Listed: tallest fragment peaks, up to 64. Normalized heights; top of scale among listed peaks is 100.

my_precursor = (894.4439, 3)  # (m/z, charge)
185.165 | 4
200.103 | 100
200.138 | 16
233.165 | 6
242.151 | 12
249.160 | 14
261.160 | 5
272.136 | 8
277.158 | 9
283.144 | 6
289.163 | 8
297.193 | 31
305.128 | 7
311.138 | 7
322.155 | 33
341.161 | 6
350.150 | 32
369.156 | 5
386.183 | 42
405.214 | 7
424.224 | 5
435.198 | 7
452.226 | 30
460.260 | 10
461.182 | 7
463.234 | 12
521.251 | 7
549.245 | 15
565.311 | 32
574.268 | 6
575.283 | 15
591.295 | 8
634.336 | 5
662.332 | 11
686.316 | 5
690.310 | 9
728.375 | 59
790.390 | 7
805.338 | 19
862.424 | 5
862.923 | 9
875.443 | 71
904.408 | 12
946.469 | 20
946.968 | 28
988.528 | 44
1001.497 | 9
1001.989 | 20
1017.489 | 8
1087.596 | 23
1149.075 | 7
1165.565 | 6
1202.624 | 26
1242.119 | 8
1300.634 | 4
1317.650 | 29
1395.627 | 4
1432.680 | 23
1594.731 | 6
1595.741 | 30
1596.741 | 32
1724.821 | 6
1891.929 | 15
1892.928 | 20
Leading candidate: AQWYLQPAKYDN[+0.9840]DVLFYIYNR
ID confidence: 99%
Mods: deamidation on N12; Theoretical neutral mass: 2680.2962 Da
Peak labels: b2 at 200.10, internal-AK at 200.14, internal-LF-CO at 233.17, internal-LQ at 242.15, internal-YL-CO at 249.16, internal-LF at 261.16, y2-NH3 at 272.14, internal-YL at 277.16, internal-FY-CO at 283.14, y2 at 289.16, internal-PAK at 297.19, internal-FY at 311.14, internal-WY-CO at 322.16, internal-WY at 350.15, b3-NH3 at 369.16, b3 at 386.18, internal-YLQ at 405.21, internal-LFY at 424.22, y3-NH3 at 435.20, y3 at 452.23, internal-PAKY at 460.26, internal-WYL at 463.23, a4 at 521.25, b4 at 549.25, y4 at 565.31, internal-PAKYD at 575.28, internal-QWYL at 591.30, a5 at 634.34, b5 at 662.33, internal-PAKYDN[+0.9840] at 690.31, y5 at 728.38, b6 at 790.39, y13²⁺ at 862.42, y13²⁺ isotope at 862.92, y6 at 875.44, y15²⁺ at 946.47, y15²⁺ isotope at 946.97, y7 at 988.53, y16-H2O²⁺ at 1001.50, y16-NH3²⁺ at 1001.99, y8 at 1087.60, y9 at 1202.62, y10-NH3 at 1300.63, y10 at 1317.65, y11 at 1432.68, b13 at 1594.73, y12 at 1595.74, y12 isotope at 1596.74, y15 at 1891.93, y15 isotope at 1892.93

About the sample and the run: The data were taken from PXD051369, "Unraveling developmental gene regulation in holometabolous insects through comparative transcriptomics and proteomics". Biological source: Bombyx mori. Sample details: material: whole animal; time: egg, freshly laid (white); stage: egg. The proteins were cleaved with trypsin. Peptides were fragmented with HCD and the spectra were recorded on Orbitrap Exploris 480.